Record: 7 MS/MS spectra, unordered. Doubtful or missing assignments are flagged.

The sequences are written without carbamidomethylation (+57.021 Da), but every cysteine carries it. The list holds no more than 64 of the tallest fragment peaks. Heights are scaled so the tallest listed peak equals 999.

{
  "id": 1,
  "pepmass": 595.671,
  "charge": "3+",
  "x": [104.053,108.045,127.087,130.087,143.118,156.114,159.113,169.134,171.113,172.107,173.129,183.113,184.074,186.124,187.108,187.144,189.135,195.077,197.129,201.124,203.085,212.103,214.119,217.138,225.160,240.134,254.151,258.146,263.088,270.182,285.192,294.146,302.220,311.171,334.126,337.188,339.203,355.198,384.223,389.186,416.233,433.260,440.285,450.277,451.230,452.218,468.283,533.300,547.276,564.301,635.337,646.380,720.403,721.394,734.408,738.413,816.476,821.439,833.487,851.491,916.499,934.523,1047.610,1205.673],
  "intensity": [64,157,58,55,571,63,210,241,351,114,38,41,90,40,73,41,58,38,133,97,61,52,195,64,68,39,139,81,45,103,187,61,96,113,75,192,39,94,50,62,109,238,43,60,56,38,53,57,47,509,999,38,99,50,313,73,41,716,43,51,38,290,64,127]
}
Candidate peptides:
1. GIVNPVGTILSVAMMLR[+14.0157], probability 90%
Modifications: methylation on R17
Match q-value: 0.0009
Precursor neutral mass: 1783.991 Da
Assignments:
104.053	immonium M
143.118	a2
159.113	internal-SV-CO
169.134	internal-PV-CO
171.113	b2
172.107	y1-NH3
173.129	internal-LS-CO
183.113	internal-LS-H2O
186.124	internal-VN-CO
187.108	internal-SV
189.135	y1
197.129	internal-PV
201.124	internal-LS
203.085	internal-AM
212.103	internal-NP
214.119	internal-VN
240.134	internal-VGT-H2O
254.151	internal-PVG
258.146	internal-VGT
263.088	internal-MM
270.182	b3
285.192	y2-NH3
302.220	y2
311.171	internal-VNP
334.126	internal-AMM
355.198	internal-PVGT
384.223	b4
389.186	internal-SVAM
416.233	y3-NH3
433.260	y3
468.283	internal-PVGTI
547.276	y4-NH3
564.301	y4
635.337	y5
720.403	b8-H2O
721.394	b8-NH3
734.408	y6
738.413	b8
821.439	y7
833.487	b9-H2O
851.491	b9
934.523	y8
1047.610	y9
1205.673	y11

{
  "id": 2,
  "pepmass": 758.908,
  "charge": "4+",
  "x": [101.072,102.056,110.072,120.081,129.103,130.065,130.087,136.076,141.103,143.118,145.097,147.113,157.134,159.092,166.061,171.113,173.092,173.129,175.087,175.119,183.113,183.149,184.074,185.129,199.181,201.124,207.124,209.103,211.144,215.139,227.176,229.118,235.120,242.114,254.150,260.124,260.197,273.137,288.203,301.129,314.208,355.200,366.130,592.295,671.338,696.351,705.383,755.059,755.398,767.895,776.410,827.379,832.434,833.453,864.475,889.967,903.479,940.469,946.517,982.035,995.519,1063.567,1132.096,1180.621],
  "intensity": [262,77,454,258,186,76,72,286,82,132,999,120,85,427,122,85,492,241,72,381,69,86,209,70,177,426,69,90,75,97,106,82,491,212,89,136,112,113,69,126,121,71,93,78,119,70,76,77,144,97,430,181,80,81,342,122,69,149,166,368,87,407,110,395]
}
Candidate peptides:
1. TASLLWPHYALNLPLYTHFTYPTRR selected as M+1, probability 90%
Modifications: none
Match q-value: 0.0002
Precursor neutral mass: 3031.603 Da (M+1 peak)
Assignments:
110.072	immonium H
120.081	immonium F
136.076	immonium Y
145.097	a2
157.134	internal-AL-CO
159.092	immonium W
173.092	b2
173.129	internal-SL-CO
175.119	y1
183.113	internal-SL-H2O
183.149	internal-LP-CO
185.129	internal-AL
199.181	internal-LL-CO
201.124	internal-SL
207.124	internal-PH-CO
211.144	internal-LP
227.176	internal-LL
235.120	internal-PH
242.114	b3-H2O
260.124	b3
273.137	internal-HY-CO
301.129	internal-HY
314.208	internal-SLL
355.200	b4-H2O
671.338	y10++
696.351	internal-PHYALN
755.059	y18+++
755.398	y18+++ M+1
767.895	y12-NH3++
776.410	y12++
889.967	y14++
946.517	y15++
982.035	y16++
1063.567	y17++
1132.096	y18++
1180.621	y19++

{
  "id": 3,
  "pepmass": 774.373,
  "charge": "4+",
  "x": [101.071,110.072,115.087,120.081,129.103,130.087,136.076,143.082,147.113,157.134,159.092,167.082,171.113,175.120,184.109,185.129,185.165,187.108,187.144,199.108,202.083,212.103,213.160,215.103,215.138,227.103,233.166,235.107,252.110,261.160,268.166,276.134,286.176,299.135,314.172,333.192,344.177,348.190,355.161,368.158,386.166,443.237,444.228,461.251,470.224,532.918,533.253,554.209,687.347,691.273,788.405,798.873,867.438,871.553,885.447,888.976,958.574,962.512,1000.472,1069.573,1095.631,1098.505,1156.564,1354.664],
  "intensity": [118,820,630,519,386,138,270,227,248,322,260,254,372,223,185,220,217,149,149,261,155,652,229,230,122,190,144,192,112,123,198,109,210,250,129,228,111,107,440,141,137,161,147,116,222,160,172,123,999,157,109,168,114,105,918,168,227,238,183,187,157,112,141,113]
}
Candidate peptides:
1. AAPNSSIFLFHACAHNPTGVDPTPEQWK selected as M+2, probability 60%
2. AAPN[+0.9840]SSIFLFHACAHNPTGVDPTPEQWK selected as M+1, probability 20%
3. AAPNSSIFLFHACAHN[+0.9840]PTGVDPTPEQWK selected as M+1, probability 10%
Precursor neutral mass: 3093.463 Da (M+2 peak)
Assignments (top candidate):
101.071	immonium Q
110.072	immonium H
115.087	a2
120.081	immonium F
129.103	y1-H2O
130.087	y1-NH3
143.082	b2
147.113	y1
159.092	immonium W
299.135	internal-PNS
333.192	y2
344.177	y5++
348.190	internal-SIF
355.161	internal-PEQ
386.166	internal-PNSS
443.237	y3-H2O
444.228	y3-NH3
461.251	y3
470.224	internal-PTGVD
687.347	y5
867.438	y7-H2O
885.447	y7
1000.472	y8
1156.564	y10
1354.664	y12

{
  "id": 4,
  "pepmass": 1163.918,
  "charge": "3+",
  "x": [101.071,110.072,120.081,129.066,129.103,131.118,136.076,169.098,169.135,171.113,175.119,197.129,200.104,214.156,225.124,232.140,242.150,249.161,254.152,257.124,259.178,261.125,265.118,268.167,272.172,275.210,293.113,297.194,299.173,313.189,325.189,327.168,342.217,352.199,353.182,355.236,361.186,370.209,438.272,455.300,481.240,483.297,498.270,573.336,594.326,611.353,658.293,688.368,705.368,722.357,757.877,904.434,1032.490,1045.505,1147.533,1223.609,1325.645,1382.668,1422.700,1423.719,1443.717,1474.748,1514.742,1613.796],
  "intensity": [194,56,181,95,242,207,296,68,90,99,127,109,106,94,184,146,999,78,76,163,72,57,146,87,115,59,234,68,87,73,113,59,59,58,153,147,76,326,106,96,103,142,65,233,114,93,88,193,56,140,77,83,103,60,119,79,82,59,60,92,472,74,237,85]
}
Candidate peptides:
1. IQLGAQIDGFGSIVCDTVVAPAKDQTDDVIEGR selected as M+2, probability 99%
Modifications: only the fixed ones
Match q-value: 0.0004
Precursor neutral mass: 3488.732 Da (M+2 peak)
Assignments:
101.071	immonium Q
120.081	immonium F
129.066	internal-GA
169.098	internal-AP
171.113	internal-LG
175.119	y1
200.104	internal-AQ
214.156	a2
225.124	b2-NH3
232.140	y2
242.150	b2
257.124	internal-GAQ
268.167	internal-VAP
297.194	internal-PAK
299.173	internal-QLG
313.189	internal-AQI
355.236	b3
361.186	y3
370.209	internal-QLGA
455.300	a5
483.297	b5
573.336	y5
594.326	b6-NH3
611.353	b6
688.368	y6
722.357	y13++
757.877	y14++
904.434	y8
1032.490	y9
1147.533	y10
1382.668	y26++
1443.717	y13
1514.742	y14
1613.796	y15

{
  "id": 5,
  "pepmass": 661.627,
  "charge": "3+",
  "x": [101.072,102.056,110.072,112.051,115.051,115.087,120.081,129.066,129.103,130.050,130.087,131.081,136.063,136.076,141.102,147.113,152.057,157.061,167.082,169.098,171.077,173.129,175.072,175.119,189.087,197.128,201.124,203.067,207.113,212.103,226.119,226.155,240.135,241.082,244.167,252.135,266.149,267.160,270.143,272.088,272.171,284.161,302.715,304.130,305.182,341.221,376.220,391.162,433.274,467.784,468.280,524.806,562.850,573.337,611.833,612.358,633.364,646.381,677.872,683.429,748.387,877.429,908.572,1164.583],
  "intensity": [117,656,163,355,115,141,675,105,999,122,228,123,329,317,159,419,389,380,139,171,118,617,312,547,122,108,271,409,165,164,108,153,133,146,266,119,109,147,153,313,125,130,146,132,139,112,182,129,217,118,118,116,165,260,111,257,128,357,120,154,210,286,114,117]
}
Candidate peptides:
1. SDS[+79.9663]FTSISSIEDEKASAK selected as M+1, probability 40%
2. SDSFTS[+79.9663]ISSIEDEKASAK selected as M+1, probability 30%
3. SDSFT[+79.9663]SISSIEDEKASAK selected as M+1, probability 20%
Precursor neutral mass: 1981.859 Da (M+1 peak)
Assignments (top candidate):
102.056	immonium E
120.081	immonium F
129.103	y1-H2O
130.087	y1-NH3
147.113	y1
175.072	a2
201.124	y2-NH3
203.067	b2
272.088	b3-H3PO4
305.182	y3
376.220	y4
633.364	y6
748.387	y7
877.429	y8
1164.583	y11

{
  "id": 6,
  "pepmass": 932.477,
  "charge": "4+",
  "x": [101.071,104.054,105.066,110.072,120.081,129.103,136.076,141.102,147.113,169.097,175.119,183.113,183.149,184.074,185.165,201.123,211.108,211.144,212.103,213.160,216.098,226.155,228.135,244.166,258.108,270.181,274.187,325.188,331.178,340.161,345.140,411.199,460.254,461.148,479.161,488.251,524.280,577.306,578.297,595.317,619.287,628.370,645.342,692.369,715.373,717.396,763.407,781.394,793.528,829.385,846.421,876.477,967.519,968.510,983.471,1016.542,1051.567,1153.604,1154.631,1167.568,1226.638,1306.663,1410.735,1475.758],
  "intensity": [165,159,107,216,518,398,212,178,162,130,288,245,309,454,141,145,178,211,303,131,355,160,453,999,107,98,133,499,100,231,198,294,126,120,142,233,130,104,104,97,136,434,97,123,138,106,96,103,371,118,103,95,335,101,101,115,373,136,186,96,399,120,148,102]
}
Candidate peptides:
1. LNPLNYMFSSISQEPAPNQAIALPTERDPSSIPK selected as M+1, probability 85%
Modifications: none
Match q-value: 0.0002
Precursor neutral mass: 3725.879 Da (M+1 peak)
Assignments:
101.071	immonium Q
104.054	immonium M
120.081	immonium F
129.103	y1-H2O
136.076	immonium Y
141.102	internal-PA-CO
147.113	y1
169.097	internal-PA
183.113	internal-SI-H2O
183.149	internal-PL-CO
201.123	internal-SI
211.108	b2-NH3
211.144	internal-PL
212.103	internal-NP
216.098	internal-SQ
226.155	y2-H2O
228.135	b2
244.166	y2
258.108	internal-QE
325.188	b3
340.161	internal-PNQ
345.140	internal-SQE
411.199	internal-APNQ
488.251	internal-PLNY
524.280	internal-PNQAI
595.317	internal-PNQAIA
619.287	internal-PLNYM
628.370	y6
645.342	y18+++
715.373	b6
829.385	b7-NH3
846.421	b7
967.519	y18++
1051.567	y20++
1167.568	b10
1226.638	y11

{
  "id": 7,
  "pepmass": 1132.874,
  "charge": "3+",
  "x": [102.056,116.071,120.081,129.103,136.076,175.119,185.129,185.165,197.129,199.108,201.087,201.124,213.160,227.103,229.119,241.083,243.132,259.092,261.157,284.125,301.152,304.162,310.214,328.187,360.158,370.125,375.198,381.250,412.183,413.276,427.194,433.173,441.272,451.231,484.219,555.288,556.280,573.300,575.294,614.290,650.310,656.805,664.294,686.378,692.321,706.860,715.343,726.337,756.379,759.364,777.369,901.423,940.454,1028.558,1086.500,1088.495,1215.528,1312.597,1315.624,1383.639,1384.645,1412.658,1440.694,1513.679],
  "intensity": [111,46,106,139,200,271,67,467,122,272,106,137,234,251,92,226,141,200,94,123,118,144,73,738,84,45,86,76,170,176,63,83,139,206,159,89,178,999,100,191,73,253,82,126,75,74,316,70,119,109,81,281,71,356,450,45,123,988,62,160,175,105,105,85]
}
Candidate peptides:
1. LVDIMTQARPWEALEEEAPEGQWTYFER selected as M+2, probability 99%
Modifications: none
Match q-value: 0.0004
Precursor neutral mass: 3395.600 Da (M+2 peak)
Assignments:
102.056	immonium E
120.081	immonium F
136.076	immonium Y
175.119	y1
185.129	internal-AL
185.165	a2
199.108	internal-PE-CO
201.087	internal-EA
201.124	internal-DI-CO
213.160	b2
227.103	internal-PE
229.119	internal-DI
241.083	internal-EE-H2O
243.132	internal-LE
259.092	internal-EE
284.125	internal-PEG
301.152	internal-TQA
304.162	y2
328.187	b3
360.158	internal-DIM
412.183	internal-PEGQ
413.276	a4
441.272	b4
451.231	y3
484.219	internal-PWEA
614.290	y4
656.805	y10++
692.321	y11++
715.343	y5
901.423	y6
1028.558	b9
1086.500	y8
1312.597	y10
1383.639	y11
1384.645	y11 M+1

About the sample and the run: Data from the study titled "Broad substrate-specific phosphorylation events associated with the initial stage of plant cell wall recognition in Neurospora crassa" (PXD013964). The analysed material came from Neurospora crassa. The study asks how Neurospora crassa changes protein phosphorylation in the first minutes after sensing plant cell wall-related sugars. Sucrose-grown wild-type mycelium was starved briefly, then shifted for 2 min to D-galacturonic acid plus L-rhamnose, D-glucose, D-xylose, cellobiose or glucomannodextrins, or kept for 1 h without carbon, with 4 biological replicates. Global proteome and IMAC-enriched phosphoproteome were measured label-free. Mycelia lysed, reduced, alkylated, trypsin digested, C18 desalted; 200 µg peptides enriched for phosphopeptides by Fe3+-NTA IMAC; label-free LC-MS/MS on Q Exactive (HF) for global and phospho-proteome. Protein digestion was performed with trypsin.